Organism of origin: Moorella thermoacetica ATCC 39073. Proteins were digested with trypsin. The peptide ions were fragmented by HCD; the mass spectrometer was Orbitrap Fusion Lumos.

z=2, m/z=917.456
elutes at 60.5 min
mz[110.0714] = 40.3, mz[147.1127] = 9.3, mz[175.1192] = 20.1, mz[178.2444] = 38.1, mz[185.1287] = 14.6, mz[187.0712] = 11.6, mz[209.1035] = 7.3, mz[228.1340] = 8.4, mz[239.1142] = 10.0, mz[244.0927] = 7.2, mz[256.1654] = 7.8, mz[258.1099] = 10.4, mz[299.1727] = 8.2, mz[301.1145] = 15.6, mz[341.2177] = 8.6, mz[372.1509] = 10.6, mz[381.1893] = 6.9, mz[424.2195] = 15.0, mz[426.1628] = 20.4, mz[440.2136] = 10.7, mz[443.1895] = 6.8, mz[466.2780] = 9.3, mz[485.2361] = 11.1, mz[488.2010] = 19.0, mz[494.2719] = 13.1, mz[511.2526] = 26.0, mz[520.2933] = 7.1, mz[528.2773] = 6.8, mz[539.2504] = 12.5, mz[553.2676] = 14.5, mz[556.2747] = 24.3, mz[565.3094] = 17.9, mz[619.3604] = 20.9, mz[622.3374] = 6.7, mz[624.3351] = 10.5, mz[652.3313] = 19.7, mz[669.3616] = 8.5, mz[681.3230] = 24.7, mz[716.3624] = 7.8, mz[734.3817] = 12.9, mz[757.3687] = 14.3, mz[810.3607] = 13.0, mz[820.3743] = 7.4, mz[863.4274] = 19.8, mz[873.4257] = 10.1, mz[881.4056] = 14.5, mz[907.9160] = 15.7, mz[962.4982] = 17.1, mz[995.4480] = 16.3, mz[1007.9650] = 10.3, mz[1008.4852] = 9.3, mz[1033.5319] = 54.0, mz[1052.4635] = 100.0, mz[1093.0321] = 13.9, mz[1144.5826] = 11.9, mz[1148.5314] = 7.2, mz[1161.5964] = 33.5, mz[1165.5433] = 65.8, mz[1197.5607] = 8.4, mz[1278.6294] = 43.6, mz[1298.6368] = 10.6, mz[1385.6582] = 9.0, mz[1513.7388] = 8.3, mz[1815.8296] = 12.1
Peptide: AAGENLLLGNAEQENYK (confidence 99%)
Modifications: none
Formula: C78H124N22O29
Calculated mass: 1832.8905 Da
Bonds covered: 11 of 16
Source protein: Corrinoid/iron-sulfur protein small subunit (acsD, Q07341)
Residues: 154-170
Species: Moorella thermoacetica
Precursor neutral mass: 1832.897 Da
Residues the ladder does not order: A1-N5, N15-Y16
Fragment ions:
mz[110.0714] = 40.3 = n/a, mz[147.1127] = 9.3 = y1+, mz[175.1192] = 20.1 = n/a, mz[178.2444] = 38.1 = n/a, mz[185.1287] = 14.6 = n/a, mz[187.0712] = 11.6 = n/a, mz[209.1035] = 7.3 = n/a, mz[228.1340] = 8.4 = n/a, mz[239.1142] = 10.0 = n/a, mz[244.0927] = 7.2 = n/a, mz[256.1654] = 7.8 = n/a, mz[258.1099] = 10.4 = internal AGE, mz[299.1727] = 8.2 = n/a, mz[301.1145] = 15.6 = internal GEN, mz[341.2177] = 8.6 = internal NLL, mz[372.1509] = 10.6 = internal QEN, mz[381.1893] = 6.9 = n/a, mz[424.2195] = 15.0 = y3+, mz[426.1628] = 20.4 = b5-NH3+, mz[440.2136] = 10.7 = n/a, mz[443.1895] = 6.8 = b5+, mz[466.2780] = 9.3 = n/a, mz[485.2361] = 11.1 = n/a, mz[488.2010] = 19.0 = n/a, mz[494.2719] = 13.1 = n/a, mz[511.2526] = 26.0 = n/a, mz[520.2933] = 7.1 = n/a, mz[528.2773] = 6.8 = a6+, mz[539.2504] = 12.5 = b6-NH3+, mz[553.2676] = 14.5 = y4+, mz[556.2747] = 24.3 = b6+, mz[565.3094] = 17.9 = n/a, mz[619.3604] = 20.9 = n/a, mz[622.3374] = 6.7 = n/a, mz[624.3351] = 10.5 = n/a, mz[652.3313] = 19.7 = b7-NH3+, mz[669.3616] = 8.5 = b7+, mz[681.3230] = 24.7 = y5+, mz[716.3624] = 7.8 = n/a, mz[734.3817] = 12.9 = n/a, mz[757.3687] = 14.3 = n/a, mz[810.3607] = 13.0 = y6+, mz[820.3743] = 7.4 = n/a, mz[863.4274] = 19.8 = n/a, mz[873.4257] = 10.1 = y16-NH3++, mz[881.4056] = 14.5 = y7+, mz[907.9160] = 15.7 = n/a, mz[962.4982] = 17.1 = n/a, mz[995.4480] = 16.3 = y8+, mz[1007.9650] = 10.3 = n/a, mz[1008.4852] = 9.3 = n/a, mz[1033.5319] = 54.0 = n/a, mz[1052.4635] = 100.0 = y9+, mz[1093.0321] = 13.9 = n/a, mz[1144.5826] = 11.9 = n/a, mz[1148.5314] = 7.2 = y10-NH3+, mz[1161.5964] = 33.5 = n/a, mz[1165.5433] = 65.8 = y10+, mz[1197.5607] = 8.4 = n/a, mz[1278.6294] = 43.6 = y11+, mz[1298.6368] = 10.6 = n/a, mz[1385.6582] = 9.0 = n/a, mz[1513.7388] = 8.3 = n/a, mz[1815.8296] = 12.1 = n/a